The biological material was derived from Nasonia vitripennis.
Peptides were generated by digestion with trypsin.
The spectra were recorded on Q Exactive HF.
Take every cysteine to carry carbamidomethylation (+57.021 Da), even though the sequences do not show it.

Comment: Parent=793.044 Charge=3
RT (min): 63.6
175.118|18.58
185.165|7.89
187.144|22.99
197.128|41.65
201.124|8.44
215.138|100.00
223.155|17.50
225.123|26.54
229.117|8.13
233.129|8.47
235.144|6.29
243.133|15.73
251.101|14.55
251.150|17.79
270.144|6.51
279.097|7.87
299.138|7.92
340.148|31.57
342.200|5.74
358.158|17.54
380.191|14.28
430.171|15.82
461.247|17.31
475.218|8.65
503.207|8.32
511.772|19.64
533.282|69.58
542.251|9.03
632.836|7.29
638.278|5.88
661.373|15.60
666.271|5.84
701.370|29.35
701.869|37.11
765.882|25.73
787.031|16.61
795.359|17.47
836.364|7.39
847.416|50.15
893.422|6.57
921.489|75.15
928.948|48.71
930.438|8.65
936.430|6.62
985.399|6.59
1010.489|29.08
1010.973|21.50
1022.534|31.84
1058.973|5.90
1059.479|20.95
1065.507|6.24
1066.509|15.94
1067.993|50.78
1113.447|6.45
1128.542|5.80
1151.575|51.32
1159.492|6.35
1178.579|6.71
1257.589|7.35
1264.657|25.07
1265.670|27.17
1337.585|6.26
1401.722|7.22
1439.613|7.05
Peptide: ELDYYYEHIETPYKPNFR, probability 99%
Elemental formula: C112H153N25O33
Calculated mass: 2376.1063 Da
Explained intensity: 78%
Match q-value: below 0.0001
Protein match: Uncharacterized protein (A0A7M7G0T6)
Location: 291-308
Observed mass: 2376.110 Da
Fragment annotation: 175.118 is y1 | 201.124 is int LD-CO | 215.138 is a2 | 223.155 is int HI-CO | 225.123 is b2-H2O | 229.117 is int LD | 243.133 is b2 | 251.101 is int DY-CO | 251.150 is int HI | 279.097 is int DY | 340.148 is b3-H2O | 358.158 is b3 | 380.191 is int EHI | 430.171 is int YEH | 461.247 is y7++ | 503.207 is b4-H2O | 511.772 is y8++ | 533.282 is y4 | 632.836 is y10++ | 661.373 is y5 | 666.271 is b5-H2O | 701.370 is y11++ | 701.869 is y11++ isotope | 765.882 is y12++ | 787.031 is precursor-H2O+++ | 847.416 is y13++ | 921.489 is y7 | 928.948 is y14++ | 1010.489 is y15++ | 1022.534 is y8 | 1059.479 is y16-NH3++ | 1067.993 is y16++ | 1113.447 is b8 | 1151.575 is y9 | 1264.657 is y10 | 1265.670 is y10 isotope | 1401.722 is y11